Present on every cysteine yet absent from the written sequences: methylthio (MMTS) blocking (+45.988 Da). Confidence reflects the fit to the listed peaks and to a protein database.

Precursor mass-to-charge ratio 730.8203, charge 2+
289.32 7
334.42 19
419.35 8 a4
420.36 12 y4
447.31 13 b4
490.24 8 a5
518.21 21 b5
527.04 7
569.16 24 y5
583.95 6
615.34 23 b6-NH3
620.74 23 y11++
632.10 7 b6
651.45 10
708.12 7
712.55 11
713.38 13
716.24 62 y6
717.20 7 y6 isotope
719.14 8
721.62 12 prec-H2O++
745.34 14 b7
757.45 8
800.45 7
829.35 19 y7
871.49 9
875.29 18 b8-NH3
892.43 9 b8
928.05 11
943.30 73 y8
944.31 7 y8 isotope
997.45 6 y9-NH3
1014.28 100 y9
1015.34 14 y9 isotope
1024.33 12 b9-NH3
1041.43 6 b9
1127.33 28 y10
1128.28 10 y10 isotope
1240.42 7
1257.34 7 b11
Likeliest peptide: CALLANLFCSEGK (near certain, 99%)
PTMs: only the fixed ones; Elemental formula: C61H101N15O18S4; Theoretical neutral mass: 1459.6332 Da; Mass error: -4.9 ppm; Bonds covered: 9 of 12; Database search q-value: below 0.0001; Organism: Bemisia tabaci

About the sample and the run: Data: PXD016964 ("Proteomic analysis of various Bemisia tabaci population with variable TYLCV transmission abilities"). Sample source (organism): Bemisia tabaci. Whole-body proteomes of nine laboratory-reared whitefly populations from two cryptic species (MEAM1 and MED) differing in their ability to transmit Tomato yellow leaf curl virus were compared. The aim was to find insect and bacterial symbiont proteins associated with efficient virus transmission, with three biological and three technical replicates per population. Experimental condition: material: whole adult insects; medium: cotton seedlings. Proteins were subjected to digestion with trypsin. Instrument used: LTQ Orbitrap Velos. Fragment masses are of low resolution, good to about 0.5 m/z.